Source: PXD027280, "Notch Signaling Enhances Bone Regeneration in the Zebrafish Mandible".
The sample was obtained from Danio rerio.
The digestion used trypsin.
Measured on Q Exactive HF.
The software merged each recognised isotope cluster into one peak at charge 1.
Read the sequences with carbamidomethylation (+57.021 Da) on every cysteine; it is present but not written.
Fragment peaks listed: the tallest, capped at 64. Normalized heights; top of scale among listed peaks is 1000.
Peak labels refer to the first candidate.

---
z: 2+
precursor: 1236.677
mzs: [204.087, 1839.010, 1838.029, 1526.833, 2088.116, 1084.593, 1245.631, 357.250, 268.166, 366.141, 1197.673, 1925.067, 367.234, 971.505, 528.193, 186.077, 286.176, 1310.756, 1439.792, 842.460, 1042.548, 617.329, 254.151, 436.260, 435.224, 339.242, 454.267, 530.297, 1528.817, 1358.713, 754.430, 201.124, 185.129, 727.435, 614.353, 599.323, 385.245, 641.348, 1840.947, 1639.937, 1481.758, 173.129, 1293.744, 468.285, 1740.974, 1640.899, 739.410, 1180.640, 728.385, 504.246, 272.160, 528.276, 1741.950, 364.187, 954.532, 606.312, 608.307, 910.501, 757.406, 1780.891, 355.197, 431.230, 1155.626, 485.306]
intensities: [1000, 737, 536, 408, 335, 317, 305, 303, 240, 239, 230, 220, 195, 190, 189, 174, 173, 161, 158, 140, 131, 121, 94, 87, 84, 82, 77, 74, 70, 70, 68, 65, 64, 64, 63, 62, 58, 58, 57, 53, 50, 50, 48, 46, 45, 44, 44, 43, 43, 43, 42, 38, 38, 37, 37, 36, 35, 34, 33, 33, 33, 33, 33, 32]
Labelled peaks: 357.250 = y3, 485.306 = y4, 614.353 = y5, 727.435 = y6, 842.460 = y7, 971.505 = y8, 1084.593 = y9, 1197.673 = y10, 1310.756 = y11, 1439.792 = y12, 1526.833 = y13, 1740.974 = y15, 1838.029 = y16, 1925.067 = y17, 2088.116 = y18, 185.129 = b2, 286.176 = b3, 385.245 = b4, 339.242 = y3-H2O, 468.285 = y4-NH3, 1180.640 = y10-NH3, 1293.744 = y11-NH3, 910.501 = y16-H2O++, 268.166 = b3-H2O, 367.234 = b4-H2O, 530.297 = b5-H2O, 617.329 = b6-H2O, 173.129 = int(TV-CO), 201.124 = int(TV), 254.151 = int(ATV-H2O), 272.160 = int(ATV), 364.187 = int(TVY), 435.224 = int(ATVY), 641.348 = int(PTLSEL)
Likeliest peptide: IATVYSPTLSELIIEDIEQPLK
How sure: high
Modified residues: none; Theoretical neutral mass: 2471.3411 Da; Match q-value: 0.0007; Organism: Danio rerio; Order not fixed by the main ion series: I1-A2, T8-L9, P20-K22